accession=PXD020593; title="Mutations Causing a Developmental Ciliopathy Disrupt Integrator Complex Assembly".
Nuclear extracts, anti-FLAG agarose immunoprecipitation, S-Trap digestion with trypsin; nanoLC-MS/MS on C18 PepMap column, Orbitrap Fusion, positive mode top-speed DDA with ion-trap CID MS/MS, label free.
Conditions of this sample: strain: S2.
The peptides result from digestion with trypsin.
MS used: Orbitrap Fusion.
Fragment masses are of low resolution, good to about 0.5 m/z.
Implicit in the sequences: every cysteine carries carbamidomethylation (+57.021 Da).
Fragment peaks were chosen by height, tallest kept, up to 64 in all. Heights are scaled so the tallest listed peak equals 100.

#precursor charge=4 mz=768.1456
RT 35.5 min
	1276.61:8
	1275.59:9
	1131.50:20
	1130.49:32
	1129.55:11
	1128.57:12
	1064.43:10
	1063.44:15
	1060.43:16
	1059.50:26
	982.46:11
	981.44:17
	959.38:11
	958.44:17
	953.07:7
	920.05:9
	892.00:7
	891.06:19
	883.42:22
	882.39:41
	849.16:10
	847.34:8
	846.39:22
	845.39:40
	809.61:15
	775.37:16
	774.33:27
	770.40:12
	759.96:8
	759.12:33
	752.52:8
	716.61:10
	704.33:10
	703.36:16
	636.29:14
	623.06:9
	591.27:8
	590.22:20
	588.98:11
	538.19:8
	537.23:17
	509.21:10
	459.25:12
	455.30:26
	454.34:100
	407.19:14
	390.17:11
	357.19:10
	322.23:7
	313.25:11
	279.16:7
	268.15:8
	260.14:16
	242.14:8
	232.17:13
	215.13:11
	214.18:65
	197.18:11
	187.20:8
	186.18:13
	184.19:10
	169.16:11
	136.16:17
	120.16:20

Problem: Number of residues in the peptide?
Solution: 28 amino acid residues.

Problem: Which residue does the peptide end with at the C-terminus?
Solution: It is arginine (R).

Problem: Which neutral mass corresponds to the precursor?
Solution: 3068.553 Da, i.e. (m/z − 1.00728) × 4.

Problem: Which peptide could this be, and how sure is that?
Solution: VNVNVLNHDGNLYDASTIATLAALMHFR - almost certain

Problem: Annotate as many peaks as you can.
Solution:
* 322.23 = y2
* 459.25 = y3
* 590.22 = y4
* 703.36 = y5
* 774.33 = y6
* 845.39 = y7
* 958.44 = y8
* 1059.50 = y9
* 1130.49 = y10
* 809.61 = y15++
* 891.06 = y16++
* 920.05 = y25+++
* 953.07 = y26+++
* 313.25 = b3
* 588.98 = b11++
* 509.21 = b5-NH3
* 214.18 = b2 or b4++
* 120.16 = imm F
* 136.16 = imm Y
* 591.27 = y4 M+1
* 775.37 = y6 M+1
* 846.39 = y7 M+1
* 959.38 = y8 M+1
* 1060.43 = y9 M+1
* 1131.50 = y10 M+1

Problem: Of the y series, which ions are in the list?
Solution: y2, y3, y4, y5, y6, y7, y8, y9, y10, y15, y16, y25 and y26.